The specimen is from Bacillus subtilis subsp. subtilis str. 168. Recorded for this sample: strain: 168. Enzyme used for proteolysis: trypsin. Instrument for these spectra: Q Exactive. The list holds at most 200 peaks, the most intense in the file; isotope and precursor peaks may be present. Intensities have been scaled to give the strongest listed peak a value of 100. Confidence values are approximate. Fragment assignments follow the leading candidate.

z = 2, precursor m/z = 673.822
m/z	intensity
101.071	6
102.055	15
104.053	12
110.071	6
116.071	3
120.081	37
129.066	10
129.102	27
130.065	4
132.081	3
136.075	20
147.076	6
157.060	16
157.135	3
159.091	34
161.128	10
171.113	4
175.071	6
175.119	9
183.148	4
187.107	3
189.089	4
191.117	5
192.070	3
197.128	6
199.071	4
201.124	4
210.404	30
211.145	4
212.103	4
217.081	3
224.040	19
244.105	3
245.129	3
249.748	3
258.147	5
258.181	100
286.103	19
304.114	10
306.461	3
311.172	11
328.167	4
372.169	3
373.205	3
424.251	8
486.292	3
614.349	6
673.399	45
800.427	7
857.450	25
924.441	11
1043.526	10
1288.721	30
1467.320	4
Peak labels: none made
Assignment: no confident match
Observed mass: 1345.629 Da